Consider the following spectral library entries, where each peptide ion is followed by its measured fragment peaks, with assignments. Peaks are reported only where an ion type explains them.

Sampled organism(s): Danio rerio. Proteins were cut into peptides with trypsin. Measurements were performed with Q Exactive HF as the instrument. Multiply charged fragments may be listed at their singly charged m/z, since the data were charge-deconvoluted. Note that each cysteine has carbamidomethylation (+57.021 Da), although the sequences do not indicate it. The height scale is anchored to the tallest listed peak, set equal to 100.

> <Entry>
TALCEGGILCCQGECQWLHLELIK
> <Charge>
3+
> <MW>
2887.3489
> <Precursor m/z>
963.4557
mass  rel. int. %  assignment
274.123  24.1  int LC
286.177  26.2  b3
290.081  17.0  int CE
373.281  18.8  y3
502.325  19.6  y4
615.408  26.8  y5
752.472  46.1  y6
865.553  27.3  y7
1339.723  31.9  y10
1525.787  44.4  y12
1813.873  27.3  y14
1973.904  72.4  y15
2086.993  100.0  y16
2200.078  14.4  y17
2257.077  25.6  y18
2314.125  68.3  y19
2425.145  37.7  y20-H2O
2586.174  11.3  y21-NH3
2603.191  65.2  y21
//
Confidence in the match: very high